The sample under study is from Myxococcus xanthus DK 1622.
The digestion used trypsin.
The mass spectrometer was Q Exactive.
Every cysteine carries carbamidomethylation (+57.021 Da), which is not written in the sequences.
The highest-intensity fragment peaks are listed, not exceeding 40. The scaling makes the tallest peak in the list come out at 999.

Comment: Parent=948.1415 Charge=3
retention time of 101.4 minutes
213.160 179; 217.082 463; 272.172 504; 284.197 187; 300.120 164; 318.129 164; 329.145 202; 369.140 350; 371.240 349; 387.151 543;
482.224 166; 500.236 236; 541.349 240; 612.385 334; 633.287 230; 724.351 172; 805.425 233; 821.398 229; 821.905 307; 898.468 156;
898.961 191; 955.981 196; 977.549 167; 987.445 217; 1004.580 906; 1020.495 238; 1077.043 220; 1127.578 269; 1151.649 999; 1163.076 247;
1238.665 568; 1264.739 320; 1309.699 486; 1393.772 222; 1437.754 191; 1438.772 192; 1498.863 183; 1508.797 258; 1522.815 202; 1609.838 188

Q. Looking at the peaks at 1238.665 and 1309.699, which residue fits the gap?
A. The gap amounts to 71.034; the matching residue is alanine (A) at residue mass 71.037.

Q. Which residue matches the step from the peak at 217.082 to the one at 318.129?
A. The difference is 101.047, which corresponds to threonine (T), residue mass 101.048.

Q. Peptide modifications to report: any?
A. No modifications to list.

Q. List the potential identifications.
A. SETSLATLEDWTAQAGGFEHVAGIVPR
Est. probability: 99%

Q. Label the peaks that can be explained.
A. 213.160 (int. IV), 217.082 (b2), 272.172 (y2), 300.120 (b3-H2O), 318.129 (b3), 371.240 (y3), 387.151 (b4-H2O), 500.236 (b5-H2O), 541.349 (y5), 612.385 (y6), 805.425 (y16²⁺), 898.468 (y17²⁺), 955.981 (y18²⁺), 977.549 (y9), 1020.495 (y19²⁺), 1077.043 (y20²⁺), 1127.578 (y21²⁺), 1163.076 (y22²⁺), 1238.665 (y12), 1309.699 (y13), 1437.754 (y14), 1508.797 (y15), 1609.838 (y16)
Likely interfering peptide: VFQEEIFGPVVSVATFK, charge 2, m/z 949.01; its peaks: 633.287 (b5), 1004.580 (y10), 1151.649 (y11), 1393.772 (y13), 1522.815 (y14)